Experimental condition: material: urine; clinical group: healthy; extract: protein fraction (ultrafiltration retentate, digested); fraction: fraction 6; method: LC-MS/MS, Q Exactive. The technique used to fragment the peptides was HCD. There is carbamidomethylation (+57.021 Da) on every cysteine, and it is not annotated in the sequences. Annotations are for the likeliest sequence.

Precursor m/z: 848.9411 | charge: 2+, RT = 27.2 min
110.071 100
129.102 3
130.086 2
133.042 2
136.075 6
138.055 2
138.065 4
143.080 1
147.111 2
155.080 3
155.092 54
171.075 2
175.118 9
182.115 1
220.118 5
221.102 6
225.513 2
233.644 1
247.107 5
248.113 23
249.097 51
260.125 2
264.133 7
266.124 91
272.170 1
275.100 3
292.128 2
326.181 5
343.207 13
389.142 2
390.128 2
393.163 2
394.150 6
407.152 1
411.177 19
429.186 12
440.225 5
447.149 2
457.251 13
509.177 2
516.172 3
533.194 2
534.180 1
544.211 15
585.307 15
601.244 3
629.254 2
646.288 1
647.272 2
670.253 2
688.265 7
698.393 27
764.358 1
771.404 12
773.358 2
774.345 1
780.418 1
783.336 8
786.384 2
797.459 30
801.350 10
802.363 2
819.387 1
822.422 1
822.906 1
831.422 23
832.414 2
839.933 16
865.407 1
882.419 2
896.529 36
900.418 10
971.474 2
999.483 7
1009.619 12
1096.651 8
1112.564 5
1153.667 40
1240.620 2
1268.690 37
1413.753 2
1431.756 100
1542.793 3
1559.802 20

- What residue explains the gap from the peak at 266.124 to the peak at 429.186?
  The gap comes to 163.062. The residue that fits is tyrosine (Y), residue mass 163.063.

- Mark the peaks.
  * 175.118 = y1+
* 343.207 = y3+
* 457.251 = y4+
* 585.307 = y5+
* 698.393 = y6+
* 797.459 = y7+
* 896.529 = y8+
* 1009.619 = y9+
* 1096.651 = y10+
* 1153.667 = y11+
* 1268.690 = y12+
* 1431.756 = y13+
* 1559.802 = y14+
* 780.418 = y14++
* 266.124 = b2+
* 429.186 = b3+
* 544.211 = b4+
* 688.265 = b6+
* 801.350 = b7+
* 900.418 = b8+
* 999.483 = b9+
* 1112.564 = b10+
* 1240.620 = b11+
* 326.181 = y3-NH3+
* 440.225 = y4-NH3+
* 1413.753 = y13-H2O+
* 1542.793 = y14-NH3+
* 771.404 = y14-H2O++
* 248.113 = b2-H2O+
* 249.097 = b2-NH3+
* 411.177 = b3-H2O+
* 670.253 = b6-H2O+
* 783.336 = b7-H2O+
* 773.358 = a7+
* 839.933 = precursor-H2O++
* 264.133 = int QY-CO
* 292.128 = int QY
* 407.152 = int QYD
* 110.071 = Imm-H
* 136.075 = Imm-Y

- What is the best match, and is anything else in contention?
  HQYDGSIVVIQNPAR, 99%

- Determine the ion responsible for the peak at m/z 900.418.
  The m/z 900.418 peak is b8+, meaning the first 8 residues (HQYDGSIV), charge 1+.